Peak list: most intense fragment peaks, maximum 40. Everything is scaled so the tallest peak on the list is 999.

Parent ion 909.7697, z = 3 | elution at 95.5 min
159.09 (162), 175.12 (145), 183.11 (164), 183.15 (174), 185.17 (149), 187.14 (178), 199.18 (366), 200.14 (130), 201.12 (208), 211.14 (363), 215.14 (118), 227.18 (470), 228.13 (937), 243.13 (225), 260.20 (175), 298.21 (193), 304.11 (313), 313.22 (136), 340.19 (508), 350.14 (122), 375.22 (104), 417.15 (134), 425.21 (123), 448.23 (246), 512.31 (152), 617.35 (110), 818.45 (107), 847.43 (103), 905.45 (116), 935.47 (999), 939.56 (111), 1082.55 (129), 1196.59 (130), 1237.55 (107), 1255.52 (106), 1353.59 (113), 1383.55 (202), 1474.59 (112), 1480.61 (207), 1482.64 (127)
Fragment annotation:
| m/z | ion |
|---|---|
| 260.20 | y2 |
| 375.22 | y3 |
| 617.35 | y5 |
| 847.43 | y7 |
| 1255.52 | y8 |
| 1383.55 | y9 |
| 1482.64 | y10 |
| 228.13 | b3 |
| 905.45 | b9 |
| 200.14 | a3 |
Peptide: AGVLSQADYLNLVQC(gsh)ETLEDLK
Certainty: 0.40
Observed mass: 2726.287 Da

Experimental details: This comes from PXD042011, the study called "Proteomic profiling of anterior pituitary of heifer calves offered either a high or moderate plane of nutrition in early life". The biological material was derived from Bos taurus. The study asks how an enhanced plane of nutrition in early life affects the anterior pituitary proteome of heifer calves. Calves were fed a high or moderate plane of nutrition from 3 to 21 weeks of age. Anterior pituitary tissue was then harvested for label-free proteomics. Conditions of this sample: material: anterior pituitary; time: 21 weeks of age. enzyme=trypsin. The mass spectrometer used was Q Exactive HF, with HCD as the fragmentation method.